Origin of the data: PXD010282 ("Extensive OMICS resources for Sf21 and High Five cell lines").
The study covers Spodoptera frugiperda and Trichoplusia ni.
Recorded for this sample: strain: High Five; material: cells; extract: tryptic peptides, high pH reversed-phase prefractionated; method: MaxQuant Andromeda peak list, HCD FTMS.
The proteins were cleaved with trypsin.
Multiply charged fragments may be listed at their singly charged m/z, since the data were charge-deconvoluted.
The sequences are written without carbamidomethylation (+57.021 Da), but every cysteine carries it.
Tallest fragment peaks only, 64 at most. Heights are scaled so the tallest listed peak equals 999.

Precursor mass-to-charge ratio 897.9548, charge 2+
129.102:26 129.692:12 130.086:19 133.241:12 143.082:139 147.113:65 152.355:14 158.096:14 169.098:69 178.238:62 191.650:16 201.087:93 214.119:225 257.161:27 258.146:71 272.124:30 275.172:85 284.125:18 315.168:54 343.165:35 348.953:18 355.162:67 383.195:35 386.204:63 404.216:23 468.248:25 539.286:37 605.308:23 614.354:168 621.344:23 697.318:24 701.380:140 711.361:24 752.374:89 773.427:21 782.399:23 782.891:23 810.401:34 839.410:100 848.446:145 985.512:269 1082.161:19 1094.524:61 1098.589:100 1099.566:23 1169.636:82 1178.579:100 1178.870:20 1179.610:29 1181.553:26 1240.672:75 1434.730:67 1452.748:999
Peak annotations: 147.113 y_1 +K | 275.172 y_2 +Q | 404.216 y_3 +E | 614.354 y_5 +PI | 701.380 y_6 +S | 848.446 y_7 +F | 985.512 y_8 +H | 1098.589 y_9 +L | 1169.636 y_10 +A | 1240.672 y_11 +A | 1452.748 y_13 +PD | 143.082 b_2 +AA | 214.119 b_3 +A | 343.165 b_4 +E | 697.318 b_8 | 810.401 b_9 +L | 1094.524 b_11 +HF | 1181.553 b_12 +S | 129.102 y_1-H2O | 130.086 y_1-NH3 | 257.161 y_2-H2O | 258.146 y_2-NH3 | 386.204 y_3-H2O | 1434.730 y_13-H2O | 782.399 y_14-H2O^2+ | 782.891 y_14-NH3^2+ | 315.168 a_4 | 201.087 AE internal | 272.124 AAE internal | 284.125 PDA internal | 355.162 PDAA internal | 468.248 PIEQ internal | 605.308 PDAALH internal
Proposed sequence: AAAEPDAALHFSPIEQK
Chance of being right: 99%
Precursor mass error: +0.1 ppm
Explained intensity: 82%
Bonds covered: 13 of 16
Neutral mass: 1793.895 Da